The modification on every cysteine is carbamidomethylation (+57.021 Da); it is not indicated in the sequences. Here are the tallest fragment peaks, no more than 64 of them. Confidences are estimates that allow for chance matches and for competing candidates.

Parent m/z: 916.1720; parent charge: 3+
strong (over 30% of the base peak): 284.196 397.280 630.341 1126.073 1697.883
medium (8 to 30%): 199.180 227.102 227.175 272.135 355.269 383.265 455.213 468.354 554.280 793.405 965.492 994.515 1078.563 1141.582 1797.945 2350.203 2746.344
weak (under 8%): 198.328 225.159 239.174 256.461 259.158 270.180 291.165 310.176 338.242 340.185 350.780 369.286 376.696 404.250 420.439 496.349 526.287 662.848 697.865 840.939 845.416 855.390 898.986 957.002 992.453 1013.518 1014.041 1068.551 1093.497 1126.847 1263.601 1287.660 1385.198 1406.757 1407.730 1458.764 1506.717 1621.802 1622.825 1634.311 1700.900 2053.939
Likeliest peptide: GILIVPEIDVPGHGSAILTAYPEIGSK - 0.90
Mods: none | Molecular formula: C126H204N30O38 | Precursor mass error: -0.4 ppm | Bond coverage: 12 of 26 | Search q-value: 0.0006 | Organism: Flavobacterium johnsoniae | Precursor neutral mass: 2745.494 Da | Residues the ladder does not order: G1-L3, P6-D9, P11-H13, G14-I17, T19-A20, P22-E23, G25-K27
Fragment matches:
291.165 → y3+
404.250 → y4+
630.341 → y6+
793.405 → y7+
965.492 → y9+
1078.563 → y10+
1406.757 → y14+
1697.883 → y17+
898.986 → y18++
1126.073 → y22++
2350.203 → y23+
284.196 → b3+
397.280 → b4+
496.349 → b5+
840.939 → y17-NH3++
1068.551 → y21-H2O++
369.286 → a4+
468.354 → a5+
199.180 → IL-CO internal
227.102 → PE internal
227.175 → IL internal
340.185 → PEI internal
455.213 → PEID internal
554.280 → PEIDV internal

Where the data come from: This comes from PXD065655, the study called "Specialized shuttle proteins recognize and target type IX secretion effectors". Species sampled: Flavobacterium johnsoniae. Recorded for this sample: strain: CJ1827 (streptomycin-resistant derivative of ATCC 17061); material: cell lysate; medium: Casitone Yeast Extract (CYE); extract: anti-GFP co-immunoprecipitation after DSSO cross-linking. Proteolysis was carried out with trypsin. Measurements were performed with Q Exactive Plus as the instrument. Multiply charged fragments may be listed at their singly charged m/z, since the data were charge-deconvoluted.